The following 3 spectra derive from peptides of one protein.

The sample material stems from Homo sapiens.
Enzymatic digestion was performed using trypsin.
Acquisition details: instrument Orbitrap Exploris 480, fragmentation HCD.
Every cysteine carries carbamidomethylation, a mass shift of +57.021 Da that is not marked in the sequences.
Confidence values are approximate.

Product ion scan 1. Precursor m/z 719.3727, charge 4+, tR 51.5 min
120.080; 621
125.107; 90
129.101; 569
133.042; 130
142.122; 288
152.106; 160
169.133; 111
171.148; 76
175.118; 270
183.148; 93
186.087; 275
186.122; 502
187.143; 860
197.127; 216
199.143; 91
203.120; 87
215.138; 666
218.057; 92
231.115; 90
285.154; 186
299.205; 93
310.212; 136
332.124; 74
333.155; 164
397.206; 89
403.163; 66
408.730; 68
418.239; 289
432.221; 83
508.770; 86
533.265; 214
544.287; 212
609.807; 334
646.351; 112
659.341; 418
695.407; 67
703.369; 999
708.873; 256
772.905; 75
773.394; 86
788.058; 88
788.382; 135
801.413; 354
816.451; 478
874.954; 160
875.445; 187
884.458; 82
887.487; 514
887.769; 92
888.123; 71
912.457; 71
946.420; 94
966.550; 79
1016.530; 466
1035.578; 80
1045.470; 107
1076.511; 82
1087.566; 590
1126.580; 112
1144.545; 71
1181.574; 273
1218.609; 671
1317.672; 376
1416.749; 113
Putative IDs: {"LTLGKPLGEGCFGQVVMAEAIGIDKDR": "99%"}
Fragment ions: 175.118 (y1) | 418.239 (y3) | 533.265 (y4) | 646.351 (y5) | 703.369 (y6) | 816.451 (y7) | 408.730 (y7^2) | 887.487 (y8) | 1016.530 (y9) | 508.770 (y9^2) | 1087.566 (y10) | 544.287 (y10^2) | 1218.609 (y11) | 609.807 (y11^2) | 1317.672 (y12) | 659.341 (y12^2) | 1416.749 (y13) | 708.873 (y13^2) | 772.905 (y14^2) | 801.413 (y15^2) | 874.954 (y16^2) | 1076.511 (y20^2) | 1181.574 (y22^2) | 788.058 (y22^3) | 215.138 (b2) | 966.550 (b10) | 1126.580 (b11) | 197.127 (b2-H2O) | 310.212 (b3-H2O) | 187.143 (a2) | 171.148 (int VV-CO) | 186.087 (int GQ) | 186.122 (int GK) | 199.143 (int VV) | 203.120 (int VM-CO) | 218.057 (int GC) | 231.115 (int VM) | 285.154 (int GQV) | 299.205 (int LGK) | 332.124 (int MAE) | 333.155 (int FGQ) | 397.206 (int PLGE) | 403.163 (int MAEA) | 432.221 (int FGQV) | 120.080 (imm F) | 133.042 (imm C(cam))

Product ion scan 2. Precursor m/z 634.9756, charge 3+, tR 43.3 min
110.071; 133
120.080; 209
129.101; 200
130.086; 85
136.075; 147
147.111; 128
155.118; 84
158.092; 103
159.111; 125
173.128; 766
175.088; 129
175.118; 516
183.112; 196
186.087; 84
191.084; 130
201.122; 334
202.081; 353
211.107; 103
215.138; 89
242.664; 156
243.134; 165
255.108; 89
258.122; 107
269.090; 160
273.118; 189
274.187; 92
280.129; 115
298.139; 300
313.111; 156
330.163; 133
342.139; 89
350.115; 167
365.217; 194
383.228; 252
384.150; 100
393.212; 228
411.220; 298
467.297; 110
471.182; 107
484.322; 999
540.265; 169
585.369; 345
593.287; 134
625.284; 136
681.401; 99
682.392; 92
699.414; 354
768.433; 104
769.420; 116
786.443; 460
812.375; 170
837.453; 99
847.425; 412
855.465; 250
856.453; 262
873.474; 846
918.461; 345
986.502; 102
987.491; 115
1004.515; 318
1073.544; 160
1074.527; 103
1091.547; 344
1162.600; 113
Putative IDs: {"[-17.0265]-QVSLESNASMSSNTPLVR": "99%"}
Fragment ions: 175.118 (y1) | 274.187 (y2) | 484.322 (y4) | 242.664 (y4^2) | 585.369 (y5) | 699.414 (y6) | 786.443 (y7) | 873.474 (y8) | 1004.515 (y9) | 1091.547 (y10) | 211.107 (b2) | 298.139 (b3) | 411.220 (b4) | 540.265 (b5) | 812.375 (b8) | 158.092 (y1-NH3) | 467.297 (y4-NH3) | 681.401 (y6-H2O) | 682.392 (y6-NH3) | 768.433 (y7-H2O) | 769.420 (y7-NH3) | 855.465 (y8-H2O) | 856.453 (y8-NH3) | 986.502 (y9-H2O) | 987.491 (y9-NH3) | 1073.544 (y10-H2O) | 1074.527 (y10-NH3) | 280.129 (b3-H2O) | 393.212 (b4-H2O) | 183.112 (a2) | 383.228 (a4) | 173.128 (int SL-CO) | 186.087 (int NA) | 201.122 (int SL) | 202.081 (int SN) | 215.138 (int LE-CO) | 243.134 (int LE) | 255.108 (int SNA-H2O) | 273.118 (int SNA) | 330.163 (int SLE)

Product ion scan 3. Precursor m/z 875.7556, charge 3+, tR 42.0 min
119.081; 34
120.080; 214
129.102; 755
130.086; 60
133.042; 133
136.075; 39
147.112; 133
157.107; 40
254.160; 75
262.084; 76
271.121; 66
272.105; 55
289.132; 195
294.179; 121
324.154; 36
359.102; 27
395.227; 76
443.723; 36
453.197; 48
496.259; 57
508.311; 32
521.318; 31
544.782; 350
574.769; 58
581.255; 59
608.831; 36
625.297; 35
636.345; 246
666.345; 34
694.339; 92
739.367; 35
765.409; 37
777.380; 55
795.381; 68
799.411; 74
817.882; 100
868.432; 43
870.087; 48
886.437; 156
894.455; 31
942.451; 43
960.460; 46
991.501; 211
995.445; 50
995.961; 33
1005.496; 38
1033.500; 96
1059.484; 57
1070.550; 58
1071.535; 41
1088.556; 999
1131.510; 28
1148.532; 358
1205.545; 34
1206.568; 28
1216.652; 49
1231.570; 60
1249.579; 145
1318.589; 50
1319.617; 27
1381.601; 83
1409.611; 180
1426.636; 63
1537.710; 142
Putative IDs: {"RPPGLDYSFDTCKPPEEQLTFK": "99%"}
Fragment ions: 147.112 (y1) | 294.179 (y2) | 395.227 (y3) | 508.311 (y4) | 765.409 (y6) | 894.455 (y7) | 991.501 (y8) | 496.259 (y8^2) | 1088.556 (y9) | 544.782 (y9^2) | 1216.652 (y10) | 608.831 (y10^2) | 739.367 (y12^2) | 254.160 (b2) | 521.318 (b5) | 636.345 (b6) | 799.411 (b7) | 886.437 (b8) | 443.723 (b8^2) | 1033.500 (b9) | 1148.532 (b10) | 574.769 (b10^2) | 1249.579 (b11) | 625.297 (b11^2) | 1409.611 (b12) | 1537.710 (b13) | 817.882 (b14^2) | 995.445 (b17^2) | 1059.484 (b18^2) | 129.102 (y1-H2O) | 130.086 (y1-NH3) | 1070.550 (y9-H2O) | 1071.535 (y9-NH3) | 868.432 (b8-H2O) | 1131.510 (b10-NH3) | 1231.570 (b11-H2O) | 870.087 (parent-NH3^3) | 262.084 (int TC) | 289.132 (int CK) | 324.154 (int PPE) | 453.197 (int PPEE) | 581.255 (int PPEEQ) | 694.339 (int PPEEQL) | 120.080 (imm F) | 133.042 (imm C(cam)) | 136.075 (imm Y)

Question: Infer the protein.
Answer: Fibroblast growth factor receptor 3 (FGFR3, P22607).

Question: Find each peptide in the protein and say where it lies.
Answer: QVSLESNASMSSNTPLVR (422-439), LTLGKPLGEGCFGQVVMAEAIGIDKDR (472-498), RPPGLDYSFDTCKPPEEQLTFK (571-592).

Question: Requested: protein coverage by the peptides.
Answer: 67 of 806 residues (8%).